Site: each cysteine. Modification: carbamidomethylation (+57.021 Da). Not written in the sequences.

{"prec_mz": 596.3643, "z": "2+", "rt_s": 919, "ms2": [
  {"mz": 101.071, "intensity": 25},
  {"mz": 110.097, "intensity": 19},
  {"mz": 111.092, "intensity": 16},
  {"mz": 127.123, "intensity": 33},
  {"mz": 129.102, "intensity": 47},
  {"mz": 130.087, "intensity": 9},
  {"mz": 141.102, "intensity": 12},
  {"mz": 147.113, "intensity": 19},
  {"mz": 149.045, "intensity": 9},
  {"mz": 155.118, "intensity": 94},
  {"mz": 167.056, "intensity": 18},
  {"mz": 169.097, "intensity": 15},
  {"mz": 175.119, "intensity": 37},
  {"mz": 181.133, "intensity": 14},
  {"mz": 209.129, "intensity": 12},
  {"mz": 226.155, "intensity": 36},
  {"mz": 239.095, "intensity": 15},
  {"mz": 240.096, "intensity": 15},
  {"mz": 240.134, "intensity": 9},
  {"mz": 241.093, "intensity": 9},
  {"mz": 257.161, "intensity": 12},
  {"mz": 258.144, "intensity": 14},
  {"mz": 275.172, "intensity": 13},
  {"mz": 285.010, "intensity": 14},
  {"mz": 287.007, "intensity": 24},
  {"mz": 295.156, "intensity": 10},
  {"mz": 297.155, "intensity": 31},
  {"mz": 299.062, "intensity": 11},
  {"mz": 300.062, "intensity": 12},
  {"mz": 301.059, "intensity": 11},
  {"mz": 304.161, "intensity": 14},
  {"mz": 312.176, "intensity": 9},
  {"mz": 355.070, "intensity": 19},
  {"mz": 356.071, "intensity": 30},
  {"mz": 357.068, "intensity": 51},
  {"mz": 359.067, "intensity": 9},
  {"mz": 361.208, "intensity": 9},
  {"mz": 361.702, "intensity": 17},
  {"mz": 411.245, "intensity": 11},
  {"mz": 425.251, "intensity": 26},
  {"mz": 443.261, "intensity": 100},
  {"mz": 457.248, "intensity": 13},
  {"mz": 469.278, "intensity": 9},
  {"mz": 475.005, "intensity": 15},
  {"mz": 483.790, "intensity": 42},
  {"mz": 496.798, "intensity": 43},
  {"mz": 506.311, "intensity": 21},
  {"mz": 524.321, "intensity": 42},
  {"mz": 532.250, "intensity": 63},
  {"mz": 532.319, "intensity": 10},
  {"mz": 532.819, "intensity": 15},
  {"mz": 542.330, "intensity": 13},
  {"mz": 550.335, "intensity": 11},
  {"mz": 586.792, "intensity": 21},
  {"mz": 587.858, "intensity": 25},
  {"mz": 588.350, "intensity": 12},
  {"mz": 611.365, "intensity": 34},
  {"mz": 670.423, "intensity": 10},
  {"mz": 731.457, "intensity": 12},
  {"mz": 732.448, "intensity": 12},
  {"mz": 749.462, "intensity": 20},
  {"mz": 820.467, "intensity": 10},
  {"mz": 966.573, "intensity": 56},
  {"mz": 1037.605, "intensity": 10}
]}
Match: [+26.0157]-KAPAQKVPAQK, likely
Neutral mass: 1190.714 Da
Fragment ions:
Q immonium 101.07
a1 127.12
y1-H2O 129.10
y1-NH3 130.09
y1 147.11
b1 155.12
b2-NH3 209.13
b2 226.16
int APA 240.13
y2-H2O 257.16
y2-NH3 258.14
y2 275.17
int PAQ 297.16
y4-H2O 425.25
y4 443.26
y9^2 483.79
int PAQKV 524.32
y5 542.33
y6 670.42
b7-H2O 731.46
b7 749.46
y9 966.57
y10 1037.61

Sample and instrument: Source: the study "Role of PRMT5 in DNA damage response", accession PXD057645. Sample source (organism): Homo sapiens. The sample: treatment: untreated. The digesting enzyme was trypsin. Run on Orbitrap Exploris 240, fragmented with HCD.